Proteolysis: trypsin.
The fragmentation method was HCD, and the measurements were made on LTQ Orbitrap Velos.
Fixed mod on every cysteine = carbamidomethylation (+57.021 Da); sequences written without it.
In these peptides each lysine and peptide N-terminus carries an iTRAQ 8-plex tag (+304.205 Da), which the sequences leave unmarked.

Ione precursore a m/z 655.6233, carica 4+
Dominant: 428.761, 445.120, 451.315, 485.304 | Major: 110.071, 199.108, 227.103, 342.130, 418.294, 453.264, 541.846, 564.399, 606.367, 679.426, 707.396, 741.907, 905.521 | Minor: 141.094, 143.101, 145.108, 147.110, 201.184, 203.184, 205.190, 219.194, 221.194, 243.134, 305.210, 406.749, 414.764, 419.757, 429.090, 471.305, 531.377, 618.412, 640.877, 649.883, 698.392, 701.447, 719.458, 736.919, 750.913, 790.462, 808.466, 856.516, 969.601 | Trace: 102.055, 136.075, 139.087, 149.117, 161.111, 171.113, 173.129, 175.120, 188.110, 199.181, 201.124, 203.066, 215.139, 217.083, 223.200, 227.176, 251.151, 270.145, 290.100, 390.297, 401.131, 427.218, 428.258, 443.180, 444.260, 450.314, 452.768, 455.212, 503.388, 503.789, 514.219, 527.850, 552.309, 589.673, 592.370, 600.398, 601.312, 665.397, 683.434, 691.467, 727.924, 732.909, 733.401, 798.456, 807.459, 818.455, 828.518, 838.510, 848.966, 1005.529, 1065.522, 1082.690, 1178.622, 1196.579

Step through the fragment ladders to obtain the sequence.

The precursor has m/z 655.6233 and charge 4+, which gives a neutral mass of 2618.464 Da.

y series, reading in from the C-terminus, initial value water plus a proton (19.018):
y1 451.315: +432.297 = K(+304.21)
y2 564.399: +113.084 = L/I
y3 679.426: +115.027 = D
y4 808.466: +129.040 = E
y5 905.521: +97.055 = P
Last y -> MH+ (whole peptide): 1713.95 = an unresolved gap

Take a proton (1.007) as the start and read the b series from the N-terminus:
b1 418.294: +417.287 = L/I with the terminal +304.21
b2 531.377: +113.083 = L/I
b3 618.412: +87.035 = S
b4 719.458: +101.046 = T
b5 856.516: +137.058 = H
b6 969.601: +113.085 = L/I
b7 1082.690: +113.089 = L/I

Given the precursor mass, the b ion at 1082.690 and the y ion at 905.521 break bonds that are 632.27 apart: an unresolved gap

The steps fix LLSTHLL[gap 632.27]PEDLK, where a mass stands for residues that they leave open. Leu and Ile weigh the same, so both are written L.

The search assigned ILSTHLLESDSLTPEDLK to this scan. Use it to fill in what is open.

- ESDSLT: calculated 632.265, observed 632.27
The whole peptide comes to 2618.463 Da, against 2618.464 measured.

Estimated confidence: very high, 99%
Annotated peaks: 451.32 [y1], 564.40 [y2], 679.43 [y3], 808.47 [y4], 905.52 [y5], 453.26 [y5++], 503.79 [y6++], 418.29 [b1], 531.38 [b2], 618.41 [b3], 719.46 [b4], 856.52 [b5], 428.76 [b5++], 969.60 [b6], 485.30 [b6++], 1082.69 [b7], 541.85 [b7++], 606.37 [b8++], 649.88 [b9++], 707.40 [b10++], 750.91 [b11++], 807.46 [b12++], 790.46 [y4-H2O], 444.26 [y5-H2O++], 600.40 [b3-H2O], 701.45 [b4-H2O], 838.51 [b5-H2O], 419.76 [b5-H2O++], 640.88 [b9-H2O++], 698.39 [b10-H2O++], 741.91 [b11-H2O++], 798.46 [b12-H2O++], 848.97 [b13-H2O++], 390.30 [a1], 503.39 [a2], 691.47 [a4], 828.52 [a5], 171.11 [TP-CO internal], 173.13 [LS-CO internal], 199.11 [TP internal], 199.18 [LL-CO internal], 201.12 [LS internal], 203.07 [SD internal], 215.14 [LT internal], 217.08 [ES internal], 227.10 [PE internal], 227.18 [LL internal], 243.13 [LE internal], 251.15 [HL internal], 290.10 [SDS internal], 342.13 [PED internal], 443.18 [TPED internal], 455.21 [PEDL internal], 102.06 [imm E], 110.07 [imm H], 305.21 [whole tag]